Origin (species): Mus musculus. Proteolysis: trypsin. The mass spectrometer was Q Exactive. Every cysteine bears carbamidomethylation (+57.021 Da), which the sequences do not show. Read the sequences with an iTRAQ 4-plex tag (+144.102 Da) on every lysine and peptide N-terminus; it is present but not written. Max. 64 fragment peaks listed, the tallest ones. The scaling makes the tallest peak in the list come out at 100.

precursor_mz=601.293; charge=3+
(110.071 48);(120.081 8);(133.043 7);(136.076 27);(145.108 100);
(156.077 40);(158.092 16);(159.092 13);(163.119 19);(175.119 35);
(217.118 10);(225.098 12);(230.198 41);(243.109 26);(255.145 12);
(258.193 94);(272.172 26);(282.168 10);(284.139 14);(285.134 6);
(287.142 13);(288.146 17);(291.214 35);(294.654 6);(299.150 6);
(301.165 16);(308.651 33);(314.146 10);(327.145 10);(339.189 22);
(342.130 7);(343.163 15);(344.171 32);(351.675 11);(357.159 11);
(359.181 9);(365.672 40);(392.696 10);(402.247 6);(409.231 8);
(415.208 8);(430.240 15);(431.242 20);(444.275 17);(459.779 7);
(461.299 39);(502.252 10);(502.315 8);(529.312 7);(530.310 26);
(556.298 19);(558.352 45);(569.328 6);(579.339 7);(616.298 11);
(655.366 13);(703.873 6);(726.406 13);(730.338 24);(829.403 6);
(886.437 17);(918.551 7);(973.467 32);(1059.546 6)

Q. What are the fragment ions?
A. [(110.071, "imm. H"), (120.081, "imm. F"), (133.043, "imm. C(cam)"), (136.076, "imm. Y"), (145.108, "tag ion"), (158.092, "y_1-NH3"), (175.119, "y_1"), (255.145, "y_2-NH3"), (272.172, "y_2"), (308.651, "b_4++"), (339.189, "b_2"), (357.159, "b_5-NH3++"), (365.672, "b_5++"), (409.231, "y_3"), (415.208, "b_6++"), (502.252, "b_3"), (556.298, "y_4"), (616.298, "b_4"), (655.366, "y_5"), (726.406, "y_6"), (730.338, "b_5"), (829.403, "b_6"), (886.437, "y_7"), (973.467, "y_8")]

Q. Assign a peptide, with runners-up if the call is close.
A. GHYNNVSCAVFHPR
Confidence: 0.99
Lower-ranked matches: n/a

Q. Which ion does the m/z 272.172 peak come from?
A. The signal at m/z 272.172 is annotated y_2: the last 2 residues (PR), charge 1+.

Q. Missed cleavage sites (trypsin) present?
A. No.

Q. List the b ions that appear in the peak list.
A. b2, b3, b4, b5 and b6.

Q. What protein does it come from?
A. Coatomer subunit alpha (Copa, Q8CIE6), residues 247 to 260.